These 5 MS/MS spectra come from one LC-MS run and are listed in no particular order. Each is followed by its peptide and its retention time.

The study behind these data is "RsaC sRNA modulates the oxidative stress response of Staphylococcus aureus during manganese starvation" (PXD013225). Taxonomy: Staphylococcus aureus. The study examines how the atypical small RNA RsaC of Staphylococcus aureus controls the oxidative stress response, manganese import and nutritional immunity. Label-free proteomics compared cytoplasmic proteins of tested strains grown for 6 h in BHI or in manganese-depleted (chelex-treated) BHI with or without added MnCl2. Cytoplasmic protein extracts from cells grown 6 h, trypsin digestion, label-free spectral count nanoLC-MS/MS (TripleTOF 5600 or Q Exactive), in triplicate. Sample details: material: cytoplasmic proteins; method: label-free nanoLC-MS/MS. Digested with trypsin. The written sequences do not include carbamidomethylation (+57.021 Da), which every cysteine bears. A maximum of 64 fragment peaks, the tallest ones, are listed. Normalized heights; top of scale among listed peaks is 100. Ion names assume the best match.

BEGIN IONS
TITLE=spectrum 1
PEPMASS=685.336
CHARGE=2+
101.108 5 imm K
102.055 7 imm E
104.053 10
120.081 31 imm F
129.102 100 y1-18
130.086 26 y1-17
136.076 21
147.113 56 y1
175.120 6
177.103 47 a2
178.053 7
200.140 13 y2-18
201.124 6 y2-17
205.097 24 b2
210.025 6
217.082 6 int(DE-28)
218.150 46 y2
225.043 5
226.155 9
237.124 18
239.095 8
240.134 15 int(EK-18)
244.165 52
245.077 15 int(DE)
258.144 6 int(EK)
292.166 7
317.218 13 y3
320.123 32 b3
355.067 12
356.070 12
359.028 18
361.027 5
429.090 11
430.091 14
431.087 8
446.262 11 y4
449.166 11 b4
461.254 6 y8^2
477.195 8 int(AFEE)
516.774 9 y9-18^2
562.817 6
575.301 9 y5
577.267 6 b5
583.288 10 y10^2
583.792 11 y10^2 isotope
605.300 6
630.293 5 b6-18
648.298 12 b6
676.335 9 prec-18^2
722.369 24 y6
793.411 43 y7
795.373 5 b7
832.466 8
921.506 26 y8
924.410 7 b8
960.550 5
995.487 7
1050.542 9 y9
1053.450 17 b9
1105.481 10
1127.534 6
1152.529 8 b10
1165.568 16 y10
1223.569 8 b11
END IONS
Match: GFDEKAFEEVAK
Confidence: firm, 99%
Recorded at 109.7 min

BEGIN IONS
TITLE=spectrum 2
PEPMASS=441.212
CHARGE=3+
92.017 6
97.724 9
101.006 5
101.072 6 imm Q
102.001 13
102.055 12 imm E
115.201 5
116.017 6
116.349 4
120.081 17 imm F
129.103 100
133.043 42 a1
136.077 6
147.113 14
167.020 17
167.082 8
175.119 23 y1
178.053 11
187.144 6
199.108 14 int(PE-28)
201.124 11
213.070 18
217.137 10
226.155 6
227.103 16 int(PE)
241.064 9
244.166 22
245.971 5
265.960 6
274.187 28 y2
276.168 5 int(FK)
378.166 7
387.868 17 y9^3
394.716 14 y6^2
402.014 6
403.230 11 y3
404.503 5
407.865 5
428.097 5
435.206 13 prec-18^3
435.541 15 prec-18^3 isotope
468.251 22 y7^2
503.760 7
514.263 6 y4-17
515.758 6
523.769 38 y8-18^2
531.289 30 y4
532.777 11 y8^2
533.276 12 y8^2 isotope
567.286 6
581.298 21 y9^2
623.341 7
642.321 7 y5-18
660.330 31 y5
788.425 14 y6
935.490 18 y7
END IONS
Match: CPEFKEQEVR
Confidence: firm, 99%
Recorded at 61.3 min

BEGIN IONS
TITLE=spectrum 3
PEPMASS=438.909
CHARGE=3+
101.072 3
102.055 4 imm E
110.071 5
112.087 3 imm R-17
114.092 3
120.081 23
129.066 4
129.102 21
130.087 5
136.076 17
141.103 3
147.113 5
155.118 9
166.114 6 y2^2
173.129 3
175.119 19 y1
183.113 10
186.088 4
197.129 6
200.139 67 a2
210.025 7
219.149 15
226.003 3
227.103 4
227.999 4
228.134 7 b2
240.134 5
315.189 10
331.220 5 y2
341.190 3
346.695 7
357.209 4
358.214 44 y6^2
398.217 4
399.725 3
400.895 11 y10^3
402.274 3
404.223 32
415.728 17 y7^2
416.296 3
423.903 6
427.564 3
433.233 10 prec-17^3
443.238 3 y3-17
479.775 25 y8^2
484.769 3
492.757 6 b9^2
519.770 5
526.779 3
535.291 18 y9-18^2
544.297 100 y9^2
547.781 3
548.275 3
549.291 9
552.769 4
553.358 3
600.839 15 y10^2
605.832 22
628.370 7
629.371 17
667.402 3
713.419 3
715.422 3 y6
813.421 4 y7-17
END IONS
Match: NIEKDAALERR
Confidence: firm, 99%
Recorded at 80.2 min

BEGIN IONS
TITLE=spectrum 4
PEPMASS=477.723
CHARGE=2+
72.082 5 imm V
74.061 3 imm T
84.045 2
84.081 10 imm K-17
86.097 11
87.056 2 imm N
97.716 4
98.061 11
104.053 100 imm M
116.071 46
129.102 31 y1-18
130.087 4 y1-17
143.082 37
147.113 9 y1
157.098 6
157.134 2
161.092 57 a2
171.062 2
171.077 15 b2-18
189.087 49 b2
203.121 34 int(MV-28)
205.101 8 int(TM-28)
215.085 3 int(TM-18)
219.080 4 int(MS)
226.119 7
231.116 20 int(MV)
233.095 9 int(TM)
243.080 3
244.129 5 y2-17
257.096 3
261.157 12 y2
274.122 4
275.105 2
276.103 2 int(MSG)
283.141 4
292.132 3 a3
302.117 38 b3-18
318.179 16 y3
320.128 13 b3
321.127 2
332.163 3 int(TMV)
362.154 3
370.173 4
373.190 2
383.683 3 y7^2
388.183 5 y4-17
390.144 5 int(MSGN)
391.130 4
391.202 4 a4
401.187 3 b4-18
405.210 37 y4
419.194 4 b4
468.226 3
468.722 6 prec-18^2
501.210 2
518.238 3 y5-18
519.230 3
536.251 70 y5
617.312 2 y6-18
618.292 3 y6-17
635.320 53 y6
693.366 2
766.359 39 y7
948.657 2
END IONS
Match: STMVMSGNK
Confidence: firm, 99%
Recorded at 31.5 min

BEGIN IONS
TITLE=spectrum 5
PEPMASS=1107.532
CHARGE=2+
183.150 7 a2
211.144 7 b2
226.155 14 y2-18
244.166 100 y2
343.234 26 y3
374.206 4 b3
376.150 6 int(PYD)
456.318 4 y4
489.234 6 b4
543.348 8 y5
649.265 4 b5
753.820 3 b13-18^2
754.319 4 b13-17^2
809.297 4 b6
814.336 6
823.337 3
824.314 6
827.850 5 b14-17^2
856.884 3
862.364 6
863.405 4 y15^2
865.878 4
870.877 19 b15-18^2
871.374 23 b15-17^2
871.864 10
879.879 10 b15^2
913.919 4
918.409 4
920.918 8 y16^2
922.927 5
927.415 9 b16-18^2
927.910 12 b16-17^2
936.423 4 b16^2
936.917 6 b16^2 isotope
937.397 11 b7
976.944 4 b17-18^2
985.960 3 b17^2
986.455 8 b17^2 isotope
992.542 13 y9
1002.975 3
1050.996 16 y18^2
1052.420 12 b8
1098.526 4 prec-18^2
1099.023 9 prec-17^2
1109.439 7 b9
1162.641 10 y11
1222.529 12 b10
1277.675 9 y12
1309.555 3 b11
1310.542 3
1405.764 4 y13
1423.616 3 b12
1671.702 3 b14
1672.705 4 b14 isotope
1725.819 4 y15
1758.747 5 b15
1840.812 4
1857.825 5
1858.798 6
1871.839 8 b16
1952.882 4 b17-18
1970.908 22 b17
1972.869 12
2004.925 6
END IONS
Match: IPYDCCKDGISNTFSIVPK
Confidence: firm, 99%
Recorded at 124.4 min